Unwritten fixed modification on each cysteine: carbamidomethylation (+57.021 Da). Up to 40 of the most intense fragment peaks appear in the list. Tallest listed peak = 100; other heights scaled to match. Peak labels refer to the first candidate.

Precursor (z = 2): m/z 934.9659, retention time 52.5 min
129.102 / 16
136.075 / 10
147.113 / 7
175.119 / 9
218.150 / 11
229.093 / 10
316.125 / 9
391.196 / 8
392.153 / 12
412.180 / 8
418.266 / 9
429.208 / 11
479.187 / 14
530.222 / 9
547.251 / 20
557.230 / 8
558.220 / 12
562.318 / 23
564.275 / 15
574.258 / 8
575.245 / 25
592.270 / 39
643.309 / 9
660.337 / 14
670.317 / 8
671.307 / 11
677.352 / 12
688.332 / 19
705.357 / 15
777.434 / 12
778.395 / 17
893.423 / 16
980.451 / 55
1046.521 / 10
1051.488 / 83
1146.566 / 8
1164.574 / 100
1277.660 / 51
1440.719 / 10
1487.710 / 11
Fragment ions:
- 147.113: y1 +K
- 218.150: y2 +A
- 418.266: y4 +TV
- 562.318: y6 +GS
- 677.352: y7 +D
- 778.395: y8 +T
- 893.423: y9 +D
- 980.451: y10 +S
- 1051.488: y11 +A
- 1164.574: y12 +L
- 1277.660: y13 +I
- 1440.719: y14 +Y
- 429.208: b4
- 592.270: b5 +Y
- 705.357: b6 +I
- 129.102: y1-18
- 1146.566: y12-18
- 412.180: b4-17
- 574.258: b5-18
- 575.245: b5-17
- 688.332: b6-17
- 564.275: a5
- 229.093: int NN
- 316.125: int SNN
- 391.196: int NYI
- 392.153: int NNY
- 479.187: int SNNY
- 136.075: imm. Y
Leading candidate: LSNNYILASDTDGSTVAK
Estimated probability: 99%
PTMs: none | Chemical formula: C79H129N21O31 | Share of listed intensity explained: 82% | Precursor neutral mass: 1867.917 Da | Order not fixed by the main ion series: L1-N4, G13-S14, T15-V16

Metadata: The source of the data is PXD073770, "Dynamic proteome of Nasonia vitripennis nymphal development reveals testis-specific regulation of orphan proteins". The sample was sourced from Nasonia vitripennis. Proteolysis: trypsin. Instrument used: Q Exactive HF.